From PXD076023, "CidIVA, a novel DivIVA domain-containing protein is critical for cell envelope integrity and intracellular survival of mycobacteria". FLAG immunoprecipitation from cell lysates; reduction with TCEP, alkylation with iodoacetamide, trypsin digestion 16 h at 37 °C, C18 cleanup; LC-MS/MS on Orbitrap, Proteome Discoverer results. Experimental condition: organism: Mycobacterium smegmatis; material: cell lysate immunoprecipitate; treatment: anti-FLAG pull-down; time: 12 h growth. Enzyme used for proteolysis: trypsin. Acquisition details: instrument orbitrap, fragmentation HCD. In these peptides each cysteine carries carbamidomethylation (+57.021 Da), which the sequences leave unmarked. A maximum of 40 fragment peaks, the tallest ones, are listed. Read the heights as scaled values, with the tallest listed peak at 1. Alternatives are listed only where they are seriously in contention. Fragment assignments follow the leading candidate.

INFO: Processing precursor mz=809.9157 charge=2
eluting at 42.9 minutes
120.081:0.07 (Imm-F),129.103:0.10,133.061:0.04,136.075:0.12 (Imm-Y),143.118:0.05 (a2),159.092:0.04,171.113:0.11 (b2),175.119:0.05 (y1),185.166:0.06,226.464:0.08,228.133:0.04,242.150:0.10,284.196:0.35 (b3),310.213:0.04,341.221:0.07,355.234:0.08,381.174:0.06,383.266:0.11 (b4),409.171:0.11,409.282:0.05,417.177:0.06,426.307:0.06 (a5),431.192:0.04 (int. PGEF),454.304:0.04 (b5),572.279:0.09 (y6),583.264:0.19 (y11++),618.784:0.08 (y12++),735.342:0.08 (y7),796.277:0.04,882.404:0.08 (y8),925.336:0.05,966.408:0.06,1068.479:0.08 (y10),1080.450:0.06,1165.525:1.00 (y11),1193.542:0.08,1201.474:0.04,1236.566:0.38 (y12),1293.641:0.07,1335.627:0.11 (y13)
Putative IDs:
- GILVAPGEFYGPAGDR (0.99)
Mods: none | Formula: C74H111N19O22 | Theoretical neutral mass: 1617.8151 Da | Bonds covered: 9 of 15 | Observed mass: 1617.817 Da | Residues the ladder does not order: G1-I2, G7-E8, G11-D15